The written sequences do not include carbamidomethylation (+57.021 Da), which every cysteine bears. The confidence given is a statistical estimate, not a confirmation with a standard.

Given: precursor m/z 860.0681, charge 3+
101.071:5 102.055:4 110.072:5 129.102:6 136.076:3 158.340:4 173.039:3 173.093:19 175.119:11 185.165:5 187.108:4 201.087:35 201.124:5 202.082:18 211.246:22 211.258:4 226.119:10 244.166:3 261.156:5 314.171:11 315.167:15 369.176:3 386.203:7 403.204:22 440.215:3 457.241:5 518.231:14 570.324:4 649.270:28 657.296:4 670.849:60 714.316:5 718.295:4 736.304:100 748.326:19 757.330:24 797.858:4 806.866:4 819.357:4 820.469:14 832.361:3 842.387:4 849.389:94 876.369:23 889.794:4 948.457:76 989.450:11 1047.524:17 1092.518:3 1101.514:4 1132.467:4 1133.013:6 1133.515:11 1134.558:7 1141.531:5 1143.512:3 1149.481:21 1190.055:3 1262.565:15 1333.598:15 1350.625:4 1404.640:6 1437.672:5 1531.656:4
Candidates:
* AELSQM[Oxidation]QSHISDTSVVLSMDNNR: 99%
Chemical formula: C103H172N32O41S2
Intensity explained: 62%
Bond coverage: 13 of 22
From protein: Keratin, type II cytoskeletal 3 (KRT3, P12035)
Residues the ladder does not order: A1-E2, S4-I10, D12-T13
Fragment annotation:
* 101.071 = imm Q
* 102.055 = imm E
* 110.072 = imm H
* 173.093 = a2
* 175.119 = y1
* 187.108 = internal SV
* 201.087 = b2
* 201.124 = internal LS
* 314.171 = b3
* 403.204 = y3
* 518.231 = y4
* 649.270 = y5
* 718.295 = y6-H2O
* 736.304 = y6
* 757.330 = b14-H2O++
* 806.866 = b15-H2O++
* 832.361 = y7-NH3
* 849.389 = y7
* 948.457 = y8
* 1047.524 = y9
* 1133.013 = y20++
* 1133.515 = y20++ isotope
* 1134.558 = y10
* 1141.531 = b10
* 1333.598 = y12-NH3
* 1350.625 = y12
* 1437.672 = y13
* 1531.656 = b14

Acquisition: Species of origin: Homo sapiens. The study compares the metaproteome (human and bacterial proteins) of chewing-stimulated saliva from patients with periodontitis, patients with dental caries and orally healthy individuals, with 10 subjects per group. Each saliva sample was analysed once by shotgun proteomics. Note that fragmentation was by HCD.